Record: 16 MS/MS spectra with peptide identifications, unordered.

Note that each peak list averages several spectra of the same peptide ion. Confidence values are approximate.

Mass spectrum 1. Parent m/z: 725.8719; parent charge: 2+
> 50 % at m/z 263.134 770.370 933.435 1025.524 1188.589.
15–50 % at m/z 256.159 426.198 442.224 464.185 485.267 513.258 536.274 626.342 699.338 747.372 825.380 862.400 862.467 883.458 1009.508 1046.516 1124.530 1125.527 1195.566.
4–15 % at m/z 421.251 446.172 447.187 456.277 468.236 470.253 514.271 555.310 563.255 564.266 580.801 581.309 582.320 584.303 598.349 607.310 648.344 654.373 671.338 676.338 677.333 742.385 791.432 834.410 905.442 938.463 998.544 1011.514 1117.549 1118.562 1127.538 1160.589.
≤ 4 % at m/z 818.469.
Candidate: AALADALVHYYPF (prob. 99%)
Molecular formula: C71H99N15O18 | Calculated mass: 1449.7293 Da
Labelled peaks: b3 (256.159) | y2 (263.134) | int ALVH (421.251) | y3 (426.198) | b5 (442.224) | int HYY (464.185) | a6 (485.267) | b6 (513.258) | b6 iso1 (514.271) | int VHYY (563.255) | a7 (598.349) | b7 (626.342) | y6 (825.380) | b9 (862.467) | y7 (938.463) | y8 (1009.508) | b10 (1025.524) | y9 (1124.530) | y9 iso1 (1125.527) | a11 (1160.589) | b11 (1188.589) | y10 (1195.566)

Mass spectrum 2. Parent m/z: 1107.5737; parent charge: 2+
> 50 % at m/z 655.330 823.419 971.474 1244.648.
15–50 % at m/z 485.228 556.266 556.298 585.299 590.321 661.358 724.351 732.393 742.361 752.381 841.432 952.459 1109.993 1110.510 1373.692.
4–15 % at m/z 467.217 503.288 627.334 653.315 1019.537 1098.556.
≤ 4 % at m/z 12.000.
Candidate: AGADVAVASVEPGATSVAASWGIK (prob. 90%)
Molecular formula: C97H156N26O33 | Calculated mass: 2213.1328 Da
Labelled peaks: b6-H2O (467.217) | b6 (485.228) | y4 (503.288) | y5 (590.321) | a8 (627.334) | b8 (655.330) | y6 (661.358) | b9-H2O (724.351) | y7 (732.393) | b9 (742.361) | b10-H2O (823.419) | b10 (841.432) | b11-H2O (952.459) | y10 (1019.537) | parent-H2O++ (1098.556) | y13 (1244.648) | y14 (1373.692)

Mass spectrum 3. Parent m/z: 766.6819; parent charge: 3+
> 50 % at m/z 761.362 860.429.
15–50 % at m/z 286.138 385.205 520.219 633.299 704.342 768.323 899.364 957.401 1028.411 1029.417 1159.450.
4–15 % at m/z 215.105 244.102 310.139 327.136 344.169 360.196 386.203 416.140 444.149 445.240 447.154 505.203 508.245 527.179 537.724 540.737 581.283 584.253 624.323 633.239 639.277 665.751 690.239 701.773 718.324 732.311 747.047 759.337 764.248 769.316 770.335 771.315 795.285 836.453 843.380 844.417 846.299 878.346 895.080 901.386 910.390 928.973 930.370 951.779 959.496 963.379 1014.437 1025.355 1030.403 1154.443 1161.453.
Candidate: ADVVPDC(+57.02)ATYSC(+57.02)VVGALC(+57.02)GAGR (prob. 90%)
Molecular formula: C94H152N28O33S3 | Calculated mass: 2297.0239 Da
Labelled peaks: y2-NH3 (215.105) | b3 (286.138) | y7-NH3++ (344.169) | y4 (360.196) | b4 (385.205) | b4 iso1 (386.203) | int PDC(+57.02)A (444.149) | y5 (520.219) | y6 (633.299) | y7 (704.342) | y8 (761.362) | y9-NH3 (843.380) | y9 (860.429) | y18++ (957.401) | y10 (959.496) | b11-H2O (1161.453)

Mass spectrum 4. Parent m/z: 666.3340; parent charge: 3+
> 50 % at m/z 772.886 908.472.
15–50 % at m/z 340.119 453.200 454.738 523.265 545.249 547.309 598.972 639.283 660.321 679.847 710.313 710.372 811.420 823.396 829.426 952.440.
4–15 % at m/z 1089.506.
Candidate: DSHIWAIEHPTYSALTR (prob. 99%)
Molecular formula: C90H133N25O27 | Calculated mass: 1995.9803 Da
Labelled peaks: b3 (340.119) | b4 (453.200) | y8++ (454.738) | y9++ (523.265) | b9++ (545.249) | y5 (547.309) | y15+++ (598.972) | b5 (639.283) | parent-H2O+++ (660.321) | y12++ (679.847) | b6 (710.313) | y6 (710.372) | y13++ (772.886) | y7 (811.420) | b7 (823.396) | y14++ (829.426) | y8 (908.472) | b8 (952.440) | b9 (1089.506)

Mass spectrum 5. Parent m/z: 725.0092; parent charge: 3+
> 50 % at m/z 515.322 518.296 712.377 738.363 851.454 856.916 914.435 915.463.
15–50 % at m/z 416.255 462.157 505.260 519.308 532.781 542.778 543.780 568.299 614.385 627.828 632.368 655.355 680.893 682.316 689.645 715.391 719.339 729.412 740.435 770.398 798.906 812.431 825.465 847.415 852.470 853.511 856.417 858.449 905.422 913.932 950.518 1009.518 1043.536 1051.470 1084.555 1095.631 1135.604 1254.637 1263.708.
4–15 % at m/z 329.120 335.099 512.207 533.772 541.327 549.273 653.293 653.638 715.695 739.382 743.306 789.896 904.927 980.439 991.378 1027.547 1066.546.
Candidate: AGSMDN(+0.98)GDGIAVGW(+15.99)LGHPVFR (prob. 99%)
Molecular formula: C95H141N27O30S | Calculated mass: 2172.0058 Da | Protein: Photosystem II CP47 reaction center protein (psbB, P05641)
Labelled peaks: b4-H2O (329.120) | b5 (462.157) | y4 (518.296) | y4 iso1 (519.308) | y9++ (542.778) | y11++ (627.828) | y18+++ (653.293) | y18+++ iso1 (653.638) | y5 (655.355) | y19+++ (682.316) | y6 (712.377) | y14++ (770.398) | y15-H2O++ (789.896) | y15++ (798.906) | y7 (825.465) | y16-H2O++ (847.415) | y16++ (856.417) | y17-H2O++ (904.927) | y17-NH3++ (905.422) | y17++ (913.932) | y17++ iso1 (914.435) | y8 (1027.547) | y20++ (1051.470) | y9 (1084.555) | y11 (1254.637)

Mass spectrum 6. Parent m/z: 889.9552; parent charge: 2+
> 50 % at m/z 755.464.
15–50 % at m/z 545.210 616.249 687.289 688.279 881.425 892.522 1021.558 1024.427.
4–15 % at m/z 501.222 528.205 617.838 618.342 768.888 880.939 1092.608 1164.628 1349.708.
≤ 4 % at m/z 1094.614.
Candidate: ATAADDAAAEHPLVASLR (prob. 90%)
Molecular formula: C75H123N23O27 | Calculated mass: 1777.8959 Da
Labelled peaks: b6 (545.210) | b7 (616.249) | y12++ (617.838) | b8 (687.289) | y7 (755.464) | parent-H2O++ (880.939) | parent-NH3++ (881.425) | y8 (892.522) | y9 (1021.558) | b11 (1024.427) | y10 (1092.608) | y13 (1349.708)

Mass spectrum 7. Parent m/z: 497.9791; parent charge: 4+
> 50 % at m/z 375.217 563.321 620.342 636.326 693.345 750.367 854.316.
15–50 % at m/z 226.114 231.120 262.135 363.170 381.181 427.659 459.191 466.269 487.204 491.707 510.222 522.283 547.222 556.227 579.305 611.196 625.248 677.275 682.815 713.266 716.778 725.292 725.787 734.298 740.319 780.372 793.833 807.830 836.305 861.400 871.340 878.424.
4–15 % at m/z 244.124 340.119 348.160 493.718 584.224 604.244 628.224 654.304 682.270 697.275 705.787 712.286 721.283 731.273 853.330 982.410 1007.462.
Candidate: DKHEDGGDKEQGGGGFIDK (prob. 99%)
Molecular formula: C82H125N25O33 | Calculated mass: 1987.8872 Da
Labelled peaks: b2-H2O (226.114) | b2 (244.124) | y2 (262.135) | b3-H2O (363.170) | y3 (375.217) | b3 (381.181) | b8++ (427.659) | b9++ (491.707) | parent-NH3++++ (493.718) | b4 (510.222) | y4 (522.283) | b10-H2O++ (547.222) | b10++ (556.227) | y5 (579.305) | b5 (625.248) | y6 (636.326) | y13++ (654.304) | b13++ (677.275) | b6 (682.270) | y14++ (682.815) | y7 (693.345) | b14-NH3++ (697.275) | b14++ (705.787) | b7-H2O (721.283) | b15-H2O++ (725.292) | b15-NH3++ (725.787) | b15++ (734.298) | y8 (750.367) | b16++ (807.830) | b8-H2O (836.305) | b8 (854.316) | y9-NH3 (861.400) | y9 (878.424) | b9 (982.410) | y10 (1007.462)

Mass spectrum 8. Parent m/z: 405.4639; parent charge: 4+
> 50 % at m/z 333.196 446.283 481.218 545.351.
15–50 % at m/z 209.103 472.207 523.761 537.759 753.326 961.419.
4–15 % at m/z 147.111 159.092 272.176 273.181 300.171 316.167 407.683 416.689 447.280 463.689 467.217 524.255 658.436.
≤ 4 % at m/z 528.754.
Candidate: AHGGVHDGTEIVLWK (prob. 99%)
Molecular formula: C73H111N21O21 | Calculated mass: 1617.8263 Da
Labelled peaks: y1 (147.111) | imm(W) (159.092) | b2 (209.103) | int LW-CO (272.176) | y4++ (273.181) | int LW (300.171) | y2-NH3 (316.167) | y2 (333.196) | b9-H2O++ (407.683) | b9++ (416.689) | y3 (446.283) | y3 iso1 (447.280) | b10-H2O++ (472.207) | b10++ (481.218) | b11-H2O++ (528.754) | b11++ (537.759) | y4 (545.351) | y5 (658.436) | b10 (961.419)

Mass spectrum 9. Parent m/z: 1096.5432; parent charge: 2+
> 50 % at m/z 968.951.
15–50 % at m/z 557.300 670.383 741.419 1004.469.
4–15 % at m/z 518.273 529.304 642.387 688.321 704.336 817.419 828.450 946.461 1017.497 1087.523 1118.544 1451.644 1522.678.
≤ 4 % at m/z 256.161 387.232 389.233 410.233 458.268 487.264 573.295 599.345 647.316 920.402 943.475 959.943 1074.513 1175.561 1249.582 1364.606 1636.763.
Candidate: AIAPGFIASDMTAELGEELEK (prob. 99%)
Molecular formula: C96H154N22O34S | Calculated mass: 2191.0719 Da
Labelled peaks: b3 (256.161) | y3 (389.233) | b5 (410.233) | y4 (518.273) | a6 (529.304) | b6 (557.300) | int PGFIAS (573.295) | a7 (642.387) | y5 (647.316) | b7 (670.383) | y6 (704.336) | b8 (741.419) | y7 (817.419) | b9 (828.450) | b10 (943.475) | y8 (946.461) | y18-H2O++ (959.943) | y18++ (968.951) | y19++ (1004.469) | y9 (1017.497) | b11 (1074.513) | parent-H2O++ (1087.523) | y10 (1118.544) | b12 (1175.561) | y11 (1249.582) | y12 (1364.606) | y13 (1451.644) | y14 (1522.678)

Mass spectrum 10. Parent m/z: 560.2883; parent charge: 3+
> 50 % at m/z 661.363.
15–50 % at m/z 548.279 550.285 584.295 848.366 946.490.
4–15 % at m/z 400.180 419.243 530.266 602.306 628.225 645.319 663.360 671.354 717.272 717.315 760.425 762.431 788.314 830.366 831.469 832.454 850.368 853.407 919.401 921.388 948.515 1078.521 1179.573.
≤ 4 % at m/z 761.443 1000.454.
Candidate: ALASGTTMDAVLEMLR (prob. 90%)
Molecular formula: C70H123N19O24S2 | Calculated mass: 1677.8430 Da | Protein: Indole-3-glycerol phosphate lyase, chloroplastic (BX1, P42390)
Labelled peaks: y3 (419.243) | y4-H2O (530.266) | y4 (548.279) | b7-H2O (584.295) | b7 (602.306) | y5 (661.363) | y6 (760.425) | b9-H2O (830.366) | y7 (831.469) | b9 (848.366) | b10 (919.401) | y8 (946.490) | b11-H2O (1000.454)

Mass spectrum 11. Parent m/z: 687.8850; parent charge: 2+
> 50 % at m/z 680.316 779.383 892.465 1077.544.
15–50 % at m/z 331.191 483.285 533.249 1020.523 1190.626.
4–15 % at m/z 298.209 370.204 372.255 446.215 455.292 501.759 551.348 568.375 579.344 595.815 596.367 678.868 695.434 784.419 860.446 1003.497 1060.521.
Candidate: ALLGQIVFSDPSK (prob. 99%)
Molecular formula: C63H103N15O19 | Calculated mass: 1373.7555 Da
Labelled peaks: b3 (298.209) | y3 (331.191) | y4 (446.215) | a5 (455.292) | b5 (483.285) | y9-H2O++ (501.759) | y5 (533.249) | a6 (568.375) | b6-NH3 (579.344) | y11++ (595.815) | b6 (596.367) | parent-H2O++ (678.868) | y6 (680.316) | b7 (695.434) | y7 (779.383) | y8 (892.465) | y9-NH3 (1003.497) | y9 (1020.523) | y10-NH3 (1060.521) | y10 (1077.544) | y11 (1190.626)

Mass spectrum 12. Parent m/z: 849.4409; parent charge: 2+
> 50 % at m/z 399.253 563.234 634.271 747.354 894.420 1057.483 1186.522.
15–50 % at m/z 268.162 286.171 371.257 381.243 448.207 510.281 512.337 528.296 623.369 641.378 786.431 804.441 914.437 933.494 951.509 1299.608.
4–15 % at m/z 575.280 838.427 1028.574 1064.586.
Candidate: ALTIIEYFIAN(+0.98)GSER (prob. 99%)
Molecular formula: C77H120N18O25 | Calculated mass: 1696.8672 Da
Labelled peaks: b3-H2O (268.162) | b3 (286.171) | a4 (371.257) | b4-H2O (381.243) | b4 (399.253) | y4 (448.207) | b5 (512.337) | y5 (563.234) | b6-H2O (623.369) | y6 (634.271) | b6 (641.378) | y7 (747.354) | b7-H2O (786.431) | b7 (804.441) | y8 (894.420) | b8-H2O (933.494) | b8 (951.509) | y9 (1057.483) | b9 (1064.586) | y10 (1186.522) | y11 (1299.608)

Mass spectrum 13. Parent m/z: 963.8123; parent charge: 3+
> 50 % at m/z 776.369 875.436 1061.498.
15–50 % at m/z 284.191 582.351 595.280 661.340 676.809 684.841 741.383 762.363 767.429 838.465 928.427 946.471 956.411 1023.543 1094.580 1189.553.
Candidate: AVLINAGQANAATGDLGYQDAVDSADAVAK (prob. 90%)
Molecular formula: C122H197N35O46 | Calculated mass: 2888.4152 Da | Protein: Arginine biosynthesis bifunctional protein ArgJ, chloroplastic (C0PF72)
Labelled peaks: b3 (284.191) | b6 (582.351) | y12++ (595.280) | y7 (661.340) | y13++ (676.809) | b8 (767.429) | y8 (776.369) | b9 (838.465) | y9 (875.436) | y10 (946.471) | b11 (1023.543) | y11 (1061.498) | b12 (1094.580) | y12 (1189.553)

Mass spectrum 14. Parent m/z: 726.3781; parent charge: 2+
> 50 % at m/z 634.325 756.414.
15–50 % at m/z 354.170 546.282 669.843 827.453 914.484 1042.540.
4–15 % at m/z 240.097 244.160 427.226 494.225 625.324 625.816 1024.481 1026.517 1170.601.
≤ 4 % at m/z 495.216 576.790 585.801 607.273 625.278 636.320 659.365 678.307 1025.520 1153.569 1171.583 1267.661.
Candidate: (+42.01)-AAPQQSAPLSGSAPK (prob. 99%)
Molecular formula: C62H102N18O22 | Calculated mass: 1450.7416 Da
Labelled peaks: y2 (244.160) | int PQQ (354.170) | y6 (546.282) | y12-H2O++ (576.790) | y12++ (585.801) | b6-H2O (607.273) | b6 (625.278) | y13-H2O++ (625.324) | y13-NH3++ (625.816) | y13++ (634.325) | y7 (659.365) | y14++ (669.843) | b7-H2O (678.307) | y8 (756.414) | y9 (827.453) | y10 (914.484) | y11-NH3 (1025.520) | y11 (1042.540) | y12-NH3 (1153.569) | y12 (1170.601) | y13 (1267.661)

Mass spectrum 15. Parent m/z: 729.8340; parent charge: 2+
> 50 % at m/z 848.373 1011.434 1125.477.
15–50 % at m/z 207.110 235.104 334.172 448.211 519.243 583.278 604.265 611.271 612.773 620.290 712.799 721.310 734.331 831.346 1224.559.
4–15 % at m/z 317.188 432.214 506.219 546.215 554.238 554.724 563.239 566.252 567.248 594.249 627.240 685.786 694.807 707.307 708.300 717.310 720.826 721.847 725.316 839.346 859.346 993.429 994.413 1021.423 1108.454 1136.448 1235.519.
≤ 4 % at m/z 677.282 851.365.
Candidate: AYVNYNNTSDAAR (prob. 99%)
Molecular formula: C61H91N19O23 | Calculated mass: 1457.6535 Da
Labelled peaks: a2 (207.110) | b2 (235.104) | y3 (317.188) | b3 (334.172) | y4 (432.214) | b4 (448.211) | y9++ (506.219) | y5 (519.243) | y10-H2O++ (554.238) | y10-NH3++ (554.724) | y10++ (563.239) | a5 (583.278) | b5-NH3 (594.249) | y11-NH3++ (604.265) | b5 (611.271) | y11++ (612.773) | y6 (620.290) | y12-NH3++ (685.786) | b6-H2O (707.307) | y7-NH3 (717.310) | parent-H2O++ (720.826) | parent-NH3++ (721.310) | b6 (725.316) | y7 (734.331) | y8-NH3 (831.346) | b7 (839.346) | y8 (848.373) | y9-H2O (993.429) | y9-NH3 (994.413) | y9 (1011.434) | y10-NH3 (1108.454) | y10 (1125.477)

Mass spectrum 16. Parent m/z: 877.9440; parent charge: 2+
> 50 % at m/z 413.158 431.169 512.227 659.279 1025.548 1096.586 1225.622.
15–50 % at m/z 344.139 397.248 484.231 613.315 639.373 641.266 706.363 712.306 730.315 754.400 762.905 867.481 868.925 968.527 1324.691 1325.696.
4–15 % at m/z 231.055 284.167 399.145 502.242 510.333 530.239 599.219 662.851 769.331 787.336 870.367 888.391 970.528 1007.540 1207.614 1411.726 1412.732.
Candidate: DDISVEAGTLDELLHK (prob. 99%)
Molecular formula: C75H123N19O29 | Calculated mass: 1753.8734 Da
Labelled peaks: b2 (231.055) | y2 (284.167) | b3 (344.139) | y3 (397.248) | b4-H2O (413.158) | b4 (431.169) | a5 (502.242) | y4 (510.333) | b5-H2O (512.227) | b5 (530.239) | y11++ (613.315) | y5 (639.373) | b6-H2O (641.266) | b6 (659.279) | y12++ (662.851) | y13++ (706.363) | b7-H2O (712.306) | b7 (730.315) | y6 (754.400) | y14++ (762.905) | b8-H2O (769.331) | b8 (787.336) | y7 (867.481) | parent-H2O++ (868.925) | b9-H2O (870.367) | b9 (888.391) | y8 (968.527) | y9-H2O (1007.540) | y9 (1025.548) | y10 (1096.586) | y11-H2O (1207.614) | y11 (1225.622) | y12 (1324.691) | y12 iso1 (1325.696) | y13 (1411.726) | y13 iso1 (1412.732)

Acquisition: Sample source (organism): Zea mays. MS/MS fragmentation: CID.